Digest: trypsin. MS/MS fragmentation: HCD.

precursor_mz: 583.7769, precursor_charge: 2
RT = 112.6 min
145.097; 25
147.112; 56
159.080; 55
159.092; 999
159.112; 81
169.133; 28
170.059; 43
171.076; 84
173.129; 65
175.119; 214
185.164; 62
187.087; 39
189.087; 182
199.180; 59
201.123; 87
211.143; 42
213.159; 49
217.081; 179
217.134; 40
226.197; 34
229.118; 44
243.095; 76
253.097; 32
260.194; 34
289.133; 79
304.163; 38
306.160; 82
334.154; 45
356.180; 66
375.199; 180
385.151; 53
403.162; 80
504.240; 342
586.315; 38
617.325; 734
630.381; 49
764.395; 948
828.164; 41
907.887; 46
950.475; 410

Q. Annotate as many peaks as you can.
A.
- 175.12: y1 +R
- 304.16: y2 +E
- 375.20: y3 +A
- 504.24: y4 +E
- 617.33: y5 +L
- 764.40: y6 +F
- 950.48: y7 +W
- 217.08: b2 +TD
- 403.16: b3 +W
- 385.15: b3-H2O
- 189.09: a2
- 306.16: WF-CO internal
- 334.15: WF internal
- 159.09: imm W

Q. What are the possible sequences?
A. TDWFLEAER
Probability correct: 99%